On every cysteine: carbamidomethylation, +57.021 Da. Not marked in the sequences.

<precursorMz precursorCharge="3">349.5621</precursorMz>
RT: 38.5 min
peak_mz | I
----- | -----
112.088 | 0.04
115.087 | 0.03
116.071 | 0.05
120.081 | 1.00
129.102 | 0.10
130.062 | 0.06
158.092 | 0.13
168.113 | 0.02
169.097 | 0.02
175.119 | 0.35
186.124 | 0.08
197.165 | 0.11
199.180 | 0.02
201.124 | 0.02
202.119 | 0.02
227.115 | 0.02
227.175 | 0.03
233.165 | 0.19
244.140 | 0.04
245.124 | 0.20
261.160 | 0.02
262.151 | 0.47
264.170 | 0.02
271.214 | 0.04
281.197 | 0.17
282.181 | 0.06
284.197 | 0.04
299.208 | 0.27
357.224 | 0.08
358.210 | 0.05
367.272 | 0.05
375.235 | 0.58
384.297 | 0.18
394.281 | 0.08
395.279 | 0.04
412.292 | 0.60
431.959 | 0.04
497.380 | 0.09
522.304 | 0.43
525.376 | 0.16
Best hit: KGIILFISR (confidence 0.99)
Mods: none
Mass error: -0.3 ppm
Backbone bonds with an ion: 7 of 8
From protein: Small ribosomal subunit protein uS2m (MRPS2, Q9Y399)
Protein's organism: Homo sapiens
Precursor neutral mass: 1045.664 Da
Stretches of unproven order: K1-G2
Peaks accounted for: 112.09 [immonium R-NH3]; 120.08 [immonium F]; 158.09 [y(1)-NH3]; 168.11 [b(2)-H2O]; 169.10 [b(2)-NH3]; 175.12 [y(1)]; 186.12 [b(2)]; 199.18 [internal II-CO]; 201.12 [internal IS]; 227.18 [internal II]; 233.17 [internal LF-CO]; 244.14 [y(2)-H2O]; 245.12 [y(2)-NH3]; 261.16 [internal LF]; 262.15 [y(2)]; 271.21 [a(3)]; 281.20 [b(3)-H2O]; 282.18 [b(3)-NH3]; 284.20 [internal GII]; 299.21 [b(3)]; 357.22 [y(3)-H2O]; 358.21 [y(3)-NH3]; 375.24 [y(3)]; 384.30 [a(4)]; 394.28 [b(4)-H2O]; 412.29 [b(4)]; 497.38 [a(5)]; 522.30 [y(4)]; 525.38 [b(5)]

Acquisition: This sample is of Homo sapiens origin. The proteins were cleaved with trypsin. How were the ions fragmented? By HCD.